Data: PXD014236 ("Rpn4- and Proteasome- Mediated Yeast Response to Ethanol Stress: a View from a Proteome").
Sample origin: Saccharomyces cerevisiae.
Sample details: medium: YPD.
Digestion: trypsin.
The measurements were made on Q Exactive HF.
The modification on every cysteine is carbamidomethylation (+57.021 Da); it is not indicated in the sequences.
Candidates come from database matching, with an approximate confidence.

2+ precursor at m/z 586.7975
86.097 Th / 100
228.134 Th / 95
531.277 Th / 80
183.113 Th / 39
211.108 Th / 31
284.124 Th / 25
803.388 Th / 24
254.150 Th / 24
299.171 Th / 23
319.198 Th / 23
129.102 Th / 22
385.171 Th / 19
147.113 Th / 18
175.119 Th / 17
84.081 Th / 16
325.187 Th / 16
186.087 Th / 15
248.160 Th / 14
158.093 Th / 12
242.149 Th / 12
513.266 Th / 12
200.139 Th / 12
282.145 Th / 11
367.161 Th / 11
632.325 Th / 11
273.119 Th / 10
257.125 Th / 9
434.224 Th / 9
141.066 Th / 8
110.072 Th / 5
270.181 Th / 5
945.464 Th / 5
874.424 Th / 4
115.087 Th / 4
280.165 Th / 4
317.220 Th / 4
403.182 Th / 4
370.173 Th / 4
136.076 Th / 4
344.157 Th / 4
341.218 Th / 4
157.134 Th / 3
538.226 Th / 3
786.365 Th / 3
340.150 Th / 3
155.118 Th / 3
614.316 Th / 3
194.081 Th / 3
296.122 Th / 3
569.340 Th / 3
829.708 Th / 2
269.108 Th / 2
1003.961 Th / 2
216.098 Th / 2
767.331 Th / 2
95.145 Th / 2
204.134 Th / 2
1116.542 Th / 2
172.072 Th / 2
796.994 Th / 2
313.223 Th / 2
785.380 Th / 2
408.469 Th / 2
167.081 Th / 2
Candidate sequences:
1. LNAAGNTPDATK - 0.99
Chemical formula: C48H81N15O19 | Calculated mass: 1171.5833 Da | Bond coverage: 9 of 11 | Protein: Large ribosomal subunit protein P2A (RPP2A, P05319) | Location: 10-21 | Taxon: Saccharomyces cerevisiae | Observed mass: 1171.580 Da | Cleavage: one end was not made by the enzyme | Stretches of unproven order: L1-N2, G5-N6
Fragment matches: 147.113: y1, 248.160: y2, 319.198: y3, 434.224: y4, 531.277: y5, 632.325: y6, 803.388: y8, 874.424: y9, 945.464: y10, 228.134: b2, 299.171: b3, 129.102: y1-H2O, 513.266: y5-H2O, 614.316: y6-H2O, 785.380: y8-H2O, 786.365: y8-NH3, 211.108: b2-NH3, 282.145: b3-NH3, 200.139: a2, 158.093: internal-NA-CO, 172.072: internal-GN, 186.087: internal-NA, 216.098: internal-NT, 257.125: internal-NAA, 273.119: internal-GNT, 284.124: internal-PDA, 344.157: internal-AGNT, 370.173: internal-GNTP, 385.171: internal-TPDA, 84.081: immonium K-NH3, 86.097: immonium L/I